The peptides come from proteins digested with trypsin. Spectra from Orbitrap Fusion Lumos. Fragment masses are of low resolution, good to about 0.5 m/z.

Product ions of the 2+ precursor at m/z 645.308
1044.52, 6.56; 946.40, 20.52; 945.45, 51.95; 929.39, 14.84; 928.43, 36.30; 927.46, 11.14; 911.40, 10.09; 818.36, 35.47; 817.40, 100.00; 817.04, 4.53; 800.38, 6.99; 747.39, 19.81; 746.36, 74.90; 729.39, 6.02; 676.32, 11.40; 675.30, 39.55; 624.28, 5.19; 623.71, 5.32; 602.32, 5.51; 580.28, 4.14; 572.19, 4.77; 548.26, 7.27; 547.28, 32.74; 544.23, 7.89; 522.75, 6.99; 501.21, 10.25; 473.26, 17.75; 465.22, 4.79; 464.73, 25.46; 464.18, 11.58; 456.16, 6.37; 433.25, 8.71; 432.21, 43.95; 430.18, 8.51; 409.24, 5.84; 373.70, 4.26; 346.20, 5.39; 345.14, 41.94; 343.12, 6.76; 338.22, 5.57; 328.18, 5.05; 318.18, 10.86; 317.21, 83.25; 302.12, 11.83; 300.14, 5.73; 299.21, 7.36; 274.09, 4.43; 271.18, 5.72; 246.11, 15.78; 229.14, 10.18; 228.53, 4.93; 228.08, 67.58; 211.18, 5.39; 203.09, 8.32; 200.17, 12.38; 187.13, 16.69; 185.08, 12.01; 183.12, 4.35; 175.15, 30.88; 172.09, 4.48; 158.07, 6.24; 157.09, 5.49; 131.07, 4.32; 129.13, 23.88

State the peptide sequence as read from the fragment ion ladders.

Converting the precursor at m/z 645.308 (2+) to neutral mass gives 1288.601 Da.

y ladder (C-terminus first), start = water + proton (19.018):
y1 175.15: +156.13 = R
y3 317.21: +142.06 = tentatively A + A
y4 432.21: +115.00 = D
y5 547.28: +115.07 = D
y6 675.30: +128.02 = K/Q
y7 746.36: +71.06 = A
y8 817.40: +71.04 = A
y9 945.45: +128.05 = K/Q
Last y -> MH+ (whole peptide): 344.16 = a stretch of undetermined residues

b-ion series, N-terminus onward, starting at 1.007 (a proton):
b(n) 131.07: +130.06 = a stretch of undetermined residues
b(n) 345.14: +214.07 = tentatively D + V, or L/I + T, order unknown
b(n) 544.23: +199.09 = tentatively A + K/Q, order unknown

Putting the steps together: [130.06][214.07](K/Q)AA(K/Q)DD[142.06]R. This is not a full sequence.

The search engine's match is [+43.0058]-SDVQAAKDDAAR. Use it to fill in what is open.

Gap 130.06 -> [+43.0058]-S (130.038)
Gap 214.07 -> DV (214.095)
Gap 142.06 -> AA (142.074)
Calculated mass 1288.601 Da; observed 1288.601 Da.

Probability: 0.90
Fragment ions: b_1 = 131.07 | y_1-H2O = 157.09 | y_1-NH3 = 158.07 | y_1 = 175.15 | b_2-H2O or y_2-H2O = 228.08 | b_2 or y_2 = 246.11 | y_3-H2O = 299.21 | y_3 = 317.21 | y_6++ = 338.22 | b_3 = 345.14 | y_7++ = 373.70 | y_8++ = 409.24 | y_4 = 432.21 | y_4 iso1 = 433.25 | b_4-NH3 = 456.16 | b_4 or y_9++ = 473.26 | b_5 = 544.23 | y_5 = 547.28 | y_5 iso1 = 548.26 | y_11++ = 580.28 | y_6 = 675.30 | y_6 iso1 = 676.32 | y_7-NH3 = 729.39 | y_7 = 746.36 | y_7 iso1 = 747.39 | y_8-NH3 = 800.38 | y_8 = 817.40 | y_8 iso1 = 818.36 | y_9-H2O = 927.46 | y_9-NH3 = 928.43 | y_9-NH3 iso1 = 929.39 | y_9 = 945.45 | y_9 iso1 = 946.40